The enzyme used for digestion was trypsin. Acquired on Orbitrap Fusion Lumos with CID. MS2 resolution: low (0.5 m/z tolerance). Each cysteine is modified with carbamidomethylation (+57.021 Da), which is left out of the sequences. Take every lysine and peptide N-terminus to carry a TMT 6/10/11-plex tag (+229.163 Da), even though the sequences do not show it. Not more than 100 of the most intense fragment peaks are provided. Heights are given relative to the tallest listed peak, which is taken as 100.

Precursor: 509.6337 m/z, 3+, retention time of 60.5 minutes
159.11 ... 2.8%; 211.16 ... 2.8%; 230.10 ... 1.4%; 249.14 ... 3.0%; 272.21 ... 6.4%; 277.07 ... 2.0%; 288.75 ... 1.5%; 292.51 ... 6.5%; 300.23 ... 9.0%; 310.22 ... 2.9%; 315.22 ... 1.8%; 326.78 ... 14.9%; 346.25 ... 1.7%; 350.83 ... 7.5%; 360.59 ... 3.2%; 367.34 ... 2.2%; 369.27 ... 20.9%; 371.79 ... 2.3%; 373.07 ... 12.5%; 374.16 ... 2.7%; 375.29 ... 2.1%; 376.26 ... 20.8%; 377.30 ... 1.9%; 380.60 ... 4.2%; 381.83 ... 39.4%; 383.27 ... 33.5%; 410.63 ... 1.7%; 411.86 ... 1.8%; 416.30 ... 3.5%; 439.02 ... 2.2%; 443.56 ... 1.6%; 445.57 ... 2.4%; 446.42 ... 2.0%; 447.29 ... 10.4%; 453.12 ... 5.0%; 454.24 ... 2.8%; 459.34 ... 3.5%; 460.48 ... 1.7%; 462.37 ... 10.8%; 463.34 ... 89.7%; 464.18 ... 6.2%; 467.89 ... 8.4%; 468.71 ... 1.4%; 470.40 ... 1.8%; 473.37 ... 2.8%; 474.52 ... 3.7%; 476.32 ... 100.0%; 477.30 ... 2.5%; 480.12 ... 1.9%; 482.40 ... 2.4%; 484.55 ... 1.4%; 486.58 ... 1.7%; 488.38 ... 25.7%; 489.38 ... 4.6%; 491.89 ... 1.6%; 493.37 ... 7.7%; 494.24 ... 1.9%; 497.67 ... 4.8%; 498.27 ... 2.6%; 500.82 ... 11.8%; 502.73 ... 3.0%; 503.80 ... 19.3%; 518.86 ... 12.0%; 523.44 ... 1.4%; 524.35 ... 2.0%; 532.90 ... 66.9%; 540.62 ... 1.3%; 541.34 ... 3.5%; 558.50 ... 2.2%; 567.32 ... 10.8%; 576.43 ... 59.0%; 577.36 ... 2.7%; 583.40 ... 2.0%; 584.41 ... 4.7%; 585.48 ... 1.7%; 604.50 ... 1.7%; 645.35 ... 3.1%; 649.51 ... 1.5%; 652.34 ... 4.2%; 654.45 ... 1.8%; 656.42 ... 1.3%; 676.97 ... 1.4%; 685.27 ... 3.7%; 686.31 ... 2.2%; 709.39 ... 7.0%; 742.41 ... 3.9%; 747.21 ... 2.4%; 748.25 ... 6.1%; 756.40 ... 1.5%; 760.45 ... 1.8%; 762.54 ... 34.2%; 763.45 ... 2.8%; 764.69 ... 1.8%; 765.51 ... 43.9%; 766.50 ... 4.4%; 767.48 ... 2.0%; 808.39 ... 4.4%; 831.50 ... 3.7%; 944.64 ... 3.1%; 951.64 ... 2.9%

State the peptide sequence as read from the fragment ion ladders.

Precursor m/z = 509.6337, charge = 3+, neutral mass = 1525.879 Da.

y fragments, read from the C-terminus, starting with one water and one proton (19.018):
y1 376.26: +357.24 = K(+229.16)
y2 463.34: +87.08 = S
y3 576.43: +113.09 = L/I
y4 762.54: +186.11 = W
Gap from the last y ion to MH+: 764.35 = a stretch that the mass alone does not identify

Series: b; read from: N-terminus; start: a proton (1.007):
b1 367.34: +366.33 = H with the terminal +229.16
b(n) 652.34: +285.00 = a mass that would fit E + R, or V + W
b(n) 765.51: +113.17 = L/I
b(n) 951.64: +186.13 = W
Whole peptide (MH+, less water) minus the last b ion: 557.24 = a stretch that the mass alone does not identify

Sequence with mass gaps: H<gap 285.00>LWLSK. Mass does not tell L from I, so L stands for either.

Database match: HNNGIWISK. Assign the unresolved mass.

NNG weighs 285.107, for the gap of 285.00.
The whole peptide comes to 1525.877 Da, against 1525.879 measured.

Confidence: 0.99
Ion assignments:
  476.32 b6²⁺
  463.34 y2
  532.90 b7²⁺
  576.43 y3
  765.51 b5
  381.83 y4²⁺
  762.54 y4
  383.27 b5²⁺
  376.26 y1
  503.80 precursor-H2O³⁺
  326.78 b4²⁺
  567.32 a3 or b8-H2O²⁺
  464.18 y2 13C
  766.50 b5 13C
  652.34 b4
  951.64 b6
  159.11 imm. W
  763.45 y4 13C
  367.34 b1
  377.30 y1 13C